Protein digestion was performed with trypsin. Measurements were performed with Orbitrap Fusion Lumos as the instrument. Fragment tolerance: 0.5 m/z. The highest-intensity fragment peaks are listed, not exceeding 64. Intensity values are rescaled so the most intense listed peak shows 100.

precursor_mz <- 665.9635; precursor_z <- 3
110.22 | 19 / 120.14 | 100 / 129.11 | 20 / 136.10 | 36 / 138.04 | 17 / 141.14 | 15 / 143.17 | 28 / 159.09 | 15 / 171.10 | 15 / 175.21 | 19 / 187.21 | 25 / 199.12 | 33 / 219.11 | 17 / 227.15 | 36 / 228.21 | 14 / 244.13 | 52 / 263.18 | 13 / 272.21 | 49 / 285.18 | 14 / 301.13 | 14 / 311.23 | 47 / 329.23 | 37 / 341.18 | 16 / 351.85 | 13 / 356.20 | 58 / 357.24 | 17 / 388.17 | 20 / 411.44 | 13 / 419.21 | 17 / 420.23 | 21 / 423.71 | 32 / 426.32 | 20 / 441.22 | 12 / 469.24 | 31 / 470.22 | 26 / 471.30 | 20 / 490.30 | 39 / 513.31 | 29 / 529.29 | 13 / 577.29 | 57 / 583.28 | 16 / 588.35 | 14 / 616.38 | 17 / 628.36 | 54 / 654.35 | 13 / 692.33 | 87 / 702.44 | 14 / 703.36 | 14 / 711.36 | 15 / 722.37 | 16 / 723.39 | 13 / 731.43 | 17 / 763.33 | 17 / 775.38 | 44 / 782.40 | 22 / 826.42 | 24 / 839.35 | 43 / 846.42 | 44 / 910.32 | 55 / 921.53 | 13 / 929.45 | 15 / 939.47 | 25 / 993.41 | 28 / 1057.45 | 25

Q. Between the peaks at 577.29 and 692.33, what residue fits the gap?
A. The difference is 115.04, which corresponds to aspartate (D), residue mass 115.03.

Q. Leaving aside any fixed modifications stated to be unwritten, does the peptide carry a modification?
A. Yes (oxidation on M12 and oxidation on M16).

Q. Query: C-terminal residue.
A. Arginine, R.

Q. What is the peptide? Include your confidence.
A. ADGINPEELFAM[Oxidation]DSAM[Oxidation]PR
Posterior probability: 99%

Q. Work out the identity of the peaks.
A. [(175.21, "y1"), (272.21, "y2"), (419.21, "y3"), (490.30, "y4"), (577.29, "y5"), (692.33, "y6"), (839.35, "y7"), (420.23, "y7 2+"), (910.32, "y8"), (1057.45, "y9"), (529.29, "y9 2+"), (763.33, "y13 2+"), (187.21, "b2"), (244.13, "b3"), (826.42, "b8"), (939.47, "b9"), (159.09, "a2"), (120.14, "imm. F")]

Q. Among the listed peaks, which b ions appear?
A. b2, b3, b8 and b9.

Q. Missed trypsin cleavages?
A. No missed sites.